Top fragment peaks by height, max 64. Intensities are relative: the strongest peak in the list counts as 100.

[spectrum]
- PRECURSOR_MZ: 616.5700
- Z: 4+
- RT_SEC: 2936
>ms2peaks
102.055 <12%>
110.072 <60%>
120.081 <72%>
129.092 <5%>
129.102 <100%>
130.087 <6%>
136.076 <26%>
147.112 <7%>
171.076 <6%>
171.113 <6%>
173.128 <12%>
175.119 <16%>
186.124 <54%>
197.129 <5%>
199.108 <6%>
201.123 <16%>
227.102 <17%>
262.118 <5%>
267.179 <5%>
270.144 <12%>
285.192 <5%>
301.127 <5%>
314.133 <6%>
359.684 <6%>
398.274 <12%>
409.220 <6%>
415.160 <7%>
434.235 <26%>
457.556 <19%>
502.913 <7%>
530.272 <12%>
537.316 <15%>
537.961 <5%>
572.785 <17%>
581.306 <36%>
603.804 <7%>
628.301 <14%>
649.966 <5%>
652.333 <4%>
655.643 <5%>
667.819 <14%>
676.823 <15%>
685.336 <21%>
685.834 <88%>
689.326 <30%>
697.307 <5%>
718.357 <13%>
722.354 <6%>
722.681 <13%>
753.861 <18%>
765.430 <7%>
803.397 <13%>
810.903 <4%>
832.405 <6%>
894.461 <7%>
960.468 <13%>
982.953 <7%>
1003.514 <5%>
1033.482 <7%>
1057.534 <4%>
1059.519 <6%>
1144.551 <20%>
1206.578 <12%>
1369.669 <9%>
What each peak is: y1 175.119 | y4 434.235 | y5 581.306 | y6 718.357 | y6 2+ 359.684 | y7 832.405 | y8 960.468 | y9 1059.519 | y9 2+ 530.272 | y10 1206.578 | y10 2+ 603.804 | y11 1369.669 | y11 2+ 685.336 | y12 2+ 753.861 | y12 3+ 502.913 | y16 2+ 982.953 | y16 3+ 655.643 | y17 2+ 1033.482 | y17 3+ 689.326 | y18 3+ 722.354 | b2 171.113 | b4 398.274 | y11-NH3 2+ 676.823 | b18-NH3 2+ 1057.534 | int(VT-CO) 173.128 | int(GK) 186.124 | int(VT) 201.123 | int(GKV) 285.192 | int(HY) 301.127 | imm E 102.055 | imm H 110.072 | imm F 120.081 | imm Y 136.076
Potential peptides:
  IGKVTSEELHYFVQNHFTSAR - highly likely
Modified residues: none
Theoretical neutral mass: 2462.2343 Da
Bonds covered: 14 of 20
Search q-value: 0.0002
Source protein: Cytochrome b-c1 complex subunit 2, mitochondrial (UQCRC2, P22695)
Residues whose order the peaks leave open: I1-G2, S6-L9, T18-A20

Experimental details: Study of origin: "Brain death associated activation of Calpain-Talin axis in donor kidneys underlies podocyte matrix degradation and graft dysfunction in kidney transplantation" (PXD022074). The specimen is from Homo sapiens. Sample details: run type: fraction series; material: kidney cortex biopsy, pooled; fraction: gel slice 15. The peptides result from digestion with trypsin. Analysis was carried out on Q Exactive HF.